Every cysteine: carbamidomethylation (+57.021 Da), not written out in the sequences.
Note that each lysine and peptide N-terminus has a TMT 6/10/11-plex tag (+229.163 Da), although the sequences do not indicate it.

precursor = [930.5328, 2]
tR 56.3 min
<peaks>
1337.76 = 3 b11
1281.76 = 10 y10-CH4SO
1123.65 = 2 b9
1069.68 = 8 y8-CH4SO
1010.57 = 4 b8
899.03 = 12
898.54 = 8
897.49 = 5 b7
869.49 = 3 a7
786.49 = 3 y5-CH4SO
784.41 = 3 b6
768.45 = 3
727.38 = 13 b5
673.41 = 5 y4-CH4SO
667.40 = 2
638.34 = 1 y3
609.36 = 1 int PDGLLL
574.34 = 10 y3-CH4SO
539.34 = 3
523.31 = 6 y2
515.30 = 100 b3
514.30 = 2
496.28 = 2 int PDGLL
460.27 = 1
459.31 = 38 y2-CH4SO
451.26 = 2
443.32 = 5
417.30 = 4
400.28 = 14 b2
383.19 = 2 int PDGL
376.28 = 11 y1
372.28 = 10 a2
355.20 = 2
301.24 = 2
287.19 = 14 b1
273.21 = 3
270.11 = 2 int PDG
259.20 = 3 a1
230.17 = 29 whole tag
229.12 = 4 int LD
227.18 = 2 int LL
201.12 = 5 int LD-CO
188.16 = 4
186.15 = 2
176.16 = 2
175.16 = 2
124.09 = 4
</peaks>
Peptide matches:
- GLDPDGLLLVDM(ox)K: firm, 99%
Modified residues: oxidation on M12 | Calculated monoisotopic mass: 1859.0480 Da | Mass error: +1.6 ppm | Intensity explained: 83% | Order not shown by the fragments: P4-D5

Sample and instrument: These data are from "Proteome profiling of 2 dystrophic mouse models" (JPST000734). Species of origin: Mus musculus. Conditions of this sample: strain: C57BL/6 background; material: tibialis anterior muscle; health: mixed: healthy and Duchenne muscular dystrophy models; time: 80 weeks of age; multiplexed genotypes: wild type, mdx, mdx52 (3 mice each); fraction: IEF fraction 10. Cleavage enzyme: trypsin. Acquisition details: instrument Q Exactive, fragmentation HCD.